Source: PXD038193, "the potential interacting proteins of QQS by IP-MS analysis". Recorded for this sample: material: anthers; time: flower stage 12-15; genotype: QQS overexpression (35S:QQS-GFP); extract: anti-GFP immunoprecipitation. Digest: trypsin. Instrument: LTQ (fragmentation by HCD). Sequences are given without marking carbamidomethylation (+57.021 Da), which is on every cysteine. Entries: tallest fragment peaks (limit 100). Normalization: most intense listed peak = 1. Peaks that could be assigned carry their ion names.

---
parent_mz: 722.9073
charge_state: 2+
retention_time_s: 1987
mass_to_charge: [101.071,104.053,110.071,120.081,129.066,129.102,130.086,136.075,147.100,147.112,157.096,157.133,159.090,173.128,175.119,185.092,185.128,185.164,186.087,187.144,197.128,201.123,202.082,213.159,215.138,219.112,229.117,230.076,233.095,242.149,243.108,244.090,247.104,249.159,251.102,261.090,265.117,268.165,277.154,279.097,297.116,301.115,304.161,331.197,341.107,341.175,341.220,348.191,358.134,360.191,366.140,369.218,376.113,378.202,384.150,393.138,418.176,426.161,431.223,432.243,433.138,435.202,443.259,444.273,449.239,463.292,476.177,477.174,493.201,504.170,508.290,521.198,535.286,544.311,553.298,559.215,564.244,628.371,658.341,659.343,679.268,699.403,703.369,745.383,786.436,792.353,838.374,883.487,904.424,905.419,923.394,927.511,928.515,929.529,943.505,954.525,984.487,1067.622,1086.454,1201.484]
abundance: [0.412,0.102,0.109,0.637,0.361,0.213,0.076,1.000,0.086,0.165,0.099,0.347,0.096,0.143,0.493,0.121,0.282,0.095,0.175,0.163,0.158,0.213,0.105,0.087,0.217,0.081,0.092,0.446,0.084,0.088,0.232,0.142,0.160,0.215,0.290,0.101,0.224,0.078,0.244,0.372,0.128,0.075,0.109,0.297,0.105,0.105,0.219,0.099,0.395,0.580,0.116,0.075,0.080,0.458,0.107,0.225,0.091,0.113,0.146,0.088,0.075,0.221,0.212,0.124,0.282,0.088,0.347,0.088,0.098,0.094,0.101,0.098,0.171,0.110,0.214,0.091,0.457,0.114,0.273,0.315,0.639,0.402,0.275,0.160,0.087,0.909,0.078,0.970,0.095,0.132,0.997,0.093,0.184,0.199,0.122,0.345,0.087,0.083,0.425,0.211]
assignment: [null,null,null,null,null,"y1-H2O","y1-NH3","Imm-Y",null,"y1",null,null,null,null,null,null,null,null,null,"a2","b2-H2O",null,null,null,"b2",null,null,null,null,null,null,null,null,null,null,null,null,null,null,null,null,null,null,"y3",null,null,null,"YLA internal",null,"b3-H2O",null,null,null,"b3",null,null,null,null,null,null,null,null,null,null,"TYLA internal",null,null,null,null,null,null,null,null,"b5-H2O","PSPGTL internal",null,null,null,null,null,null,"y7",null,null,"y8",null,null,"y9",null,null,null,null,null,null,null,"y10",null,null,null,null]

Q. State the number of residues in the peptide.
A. It has 14 residues.

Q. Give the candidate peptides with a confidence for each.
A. ITYLAPSPGTLPSK
Estimated probability: 99%
Looks chimeric with: GANDYMLDEMER [z=2] - b2 129.066, y1 175.119, b3 243.108, y2 304.161, b4 358.134, y3 435.202, b5 521.198, y4 564.244, y5 679.268, y6 792.353, y7 923.394, y8 1086.454, y9 1201.484